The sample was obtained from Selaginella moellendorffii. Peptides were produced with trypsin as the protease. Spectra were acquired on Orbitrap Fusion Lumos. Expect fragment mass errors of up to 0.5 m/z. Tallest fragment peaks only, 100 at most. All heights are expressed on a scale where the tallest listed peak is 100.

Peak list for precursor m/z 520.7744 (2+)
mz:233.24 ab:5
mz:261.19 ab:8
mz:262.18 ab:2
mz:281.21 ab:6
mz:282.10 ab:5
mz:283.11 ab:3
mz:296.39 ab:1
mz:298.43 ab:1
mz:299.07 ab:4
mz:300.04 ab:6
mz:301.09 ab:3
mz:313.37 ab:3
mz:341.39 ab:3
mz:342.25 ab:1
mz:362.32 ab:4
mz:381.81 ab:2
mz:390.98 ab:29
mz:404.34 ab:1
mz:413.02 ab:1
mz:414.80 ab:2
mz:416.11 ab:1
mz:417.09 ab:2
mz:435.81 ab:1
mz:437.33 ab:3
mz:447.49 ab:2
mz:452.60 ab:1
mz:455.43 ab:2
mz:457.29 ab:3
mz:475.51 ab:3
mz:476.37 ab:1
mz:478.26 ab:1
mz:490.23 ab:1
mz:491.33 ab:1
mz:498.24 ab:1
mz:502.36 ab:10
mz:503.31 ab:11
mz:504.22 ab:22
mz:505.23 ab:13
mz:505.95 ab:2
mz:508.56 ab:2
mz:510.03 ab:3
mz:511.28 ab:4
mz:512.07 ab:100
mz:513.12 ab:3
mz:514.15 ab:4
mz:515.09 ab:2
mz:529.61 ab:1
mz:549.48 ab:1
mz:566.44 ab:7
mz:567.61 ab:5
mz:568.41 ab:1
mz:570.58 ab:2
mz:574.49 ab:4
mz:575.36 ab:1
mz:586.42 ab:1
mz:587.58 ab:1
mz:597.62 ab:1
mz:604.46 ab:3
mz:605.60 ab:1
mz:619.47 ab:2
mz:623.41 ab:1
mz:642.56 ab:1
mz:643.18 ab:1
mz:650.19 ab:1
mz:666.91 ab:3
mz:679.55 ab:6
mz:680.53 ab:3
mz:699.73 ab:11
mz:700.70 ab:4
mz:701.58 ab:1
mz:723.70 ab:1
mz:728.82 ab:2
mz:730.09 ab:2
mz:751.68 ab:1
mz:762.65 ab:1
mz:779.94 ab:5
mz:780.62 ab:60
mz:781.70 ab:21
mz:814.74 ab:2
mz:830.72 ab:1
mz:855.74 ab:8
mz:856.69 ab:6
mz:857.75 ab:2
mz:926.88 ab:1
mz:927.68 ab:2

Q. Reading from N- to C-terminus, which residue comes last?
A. Arginine, symbol R.

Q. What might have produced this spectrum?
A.
1. LFTLEFDR [95%]

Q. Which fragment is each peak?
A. parent-H2O++ (512.07), y6 (780.62), y6++ (390.98), y6 M+1 (781.70), b2 (261.19), y4 (566.44), y5 (679.55), a2 (233.24), b3 (362.32), y3 (437.33), y5 M+1 (680.53), b4-H2O (457.29), b4 (475.51), b5 (604.46), y7 (927.68), b5 M+1 (605.60)

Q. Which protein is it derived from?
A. P-type Ca(2+) transporter (SELMODRAFT_112465, D8SA88), residues 491 to 498; number of other genes with the same peptide: 1.

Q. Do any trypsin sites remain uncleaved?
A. No missed sites.